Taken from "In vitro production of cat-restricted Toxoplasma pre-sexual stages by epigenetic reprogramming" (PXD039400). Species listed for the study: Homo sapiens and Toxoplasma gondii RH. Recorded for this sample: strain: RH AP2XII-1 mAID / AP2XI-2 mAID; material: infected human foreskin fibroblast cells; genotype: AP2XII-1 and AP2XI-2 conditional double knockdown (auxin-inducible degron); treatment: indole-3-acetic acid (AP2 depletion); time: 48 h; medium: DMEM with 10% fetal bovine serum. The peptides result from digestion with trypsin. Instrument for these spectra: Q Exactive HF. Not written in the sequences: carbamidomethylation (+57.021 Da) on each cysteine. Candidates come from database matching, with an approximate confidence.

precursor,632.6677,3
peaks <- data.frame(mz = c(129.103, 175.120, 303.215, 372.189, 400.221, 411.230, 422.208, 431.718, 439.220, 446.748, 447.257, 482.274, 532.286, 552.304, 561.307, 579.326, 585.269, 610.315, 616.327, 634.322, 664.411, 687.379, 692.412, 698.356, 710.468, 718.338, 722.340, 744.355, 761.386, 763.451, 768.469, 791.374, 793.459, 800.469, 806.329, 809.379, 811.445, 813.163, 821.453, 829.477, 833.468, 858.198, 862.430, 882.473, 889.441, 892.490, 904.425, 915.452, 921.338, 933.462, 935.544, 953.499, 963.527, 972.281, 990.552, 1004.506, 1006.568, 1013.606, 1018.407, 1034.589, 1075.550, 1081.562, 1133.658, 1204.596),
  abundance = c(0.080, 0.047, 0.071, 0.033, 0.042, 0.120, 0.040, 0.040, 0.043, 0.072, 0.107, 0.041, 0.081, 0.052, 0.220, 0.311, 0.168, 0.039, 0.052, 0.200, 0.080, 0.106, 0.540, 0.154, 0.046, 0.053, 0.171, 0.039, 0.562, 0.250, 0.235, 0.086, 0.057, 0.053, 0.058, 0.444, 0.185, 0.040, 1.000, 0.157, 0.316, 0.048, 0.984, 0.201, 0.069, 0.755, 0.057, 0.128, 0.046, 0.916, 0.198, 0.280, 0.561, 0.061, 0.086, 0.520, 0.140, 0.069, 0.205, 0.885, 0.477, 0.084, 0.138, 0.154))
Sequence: (pyro)-QRLPTIEAAATEAEEKR
Est. probability: 0.99
Precursor error: +3.4 ppm | Backbone bonds with an ion: 10 of 16 | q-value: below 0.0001 | Source protein: serine--tRNA ligase (BN1205_000670, B6KHT7) | Species: Toxoplasma gondii | Precursor neutral mass: 1894.981 Da | Stretches of unproven order: Q1-T5, E12-A13
Labelled peaks: y_1 at 175.120, y_2 at 303.215, y_4 at 561.307, y_6 at 761.386, y_7 at 862.430, y_7++ at 431.718, y_8 at 933.462, y_9 at 1004.506, y_10 at 1075.550, y_11 at 1204.596, b_5 at 579.326, b_6 at 692.412, b_7 at 821.453, b_7++ at 411.230, b_8 at 892.490, b_8++ at 446.748, b_9 at 963.527, y_6-NH3 at 744.355, y_6-H2O++ at 372.189, y_8-H2O at 915.452, a_6 at 664.411, a_7 at 793.459
Probable second peptide in the scan: LAQAALLYMGSK (2+), giving y_4 at 422.208, y_5 at 585.269, y_6 at 698.356, y_7 at 811.445, y_8 at 882.473